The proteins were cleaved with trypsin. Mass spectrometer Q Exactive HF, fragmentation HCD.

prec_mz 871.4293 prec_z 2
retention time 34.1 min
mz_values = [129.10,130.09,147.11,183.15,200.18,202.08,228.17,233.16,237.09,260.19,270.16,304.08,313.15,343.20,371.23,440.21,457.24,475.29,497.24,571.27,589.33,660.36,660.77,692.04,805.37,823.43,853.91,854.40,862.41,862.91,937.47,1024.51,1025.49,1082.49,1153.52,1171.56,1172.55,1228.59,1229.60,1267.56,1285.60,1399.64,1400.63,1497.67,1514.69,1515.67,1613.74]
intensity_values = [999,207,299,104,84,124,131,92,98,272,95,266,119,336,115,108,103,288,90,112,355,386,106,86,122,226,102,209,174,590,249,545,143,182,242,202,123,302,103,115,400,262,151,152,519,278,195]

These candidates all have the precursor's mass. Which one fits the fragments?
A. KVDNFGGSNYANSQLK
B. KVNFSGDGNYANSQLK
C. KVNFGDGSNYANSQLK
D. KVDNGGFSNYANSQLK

D
b and y ions with a match: 19 for A, 15 for B, 16 for C and 22 for D.

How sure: 99%
Peak assignments: 129.10 is y1-H2O; 862.91 is prec-NH3^2; 1024.51 is y9; 1514.69 is y14; 1285.60 is y12; 660.36 is y6; 589.33 is y5; 343.20 is b3; 1228.59 is y11; 147.11 is y1; 475.29 is y4; 260.19 is y2; 1399.64 is y13; 937.47 is y8; 1153.52 is b11; 823.43 is y7; 130.09 is y1-NH3; 1171.56 is y10; 1613.74 is y15; 1082.49 is b10; 862.41 is prec-H2O^2; 1497.67 is y14-NH3; 228.17 is b2; 202.08 is SN internal; 805.37 is b8; 1267.56 is b12; 371.23 is y3-NH3; 571.27 is b6; 440.21 is b4-NH3; 457.24 is b4; 497.24 is b5-NH3; 200.18 is a2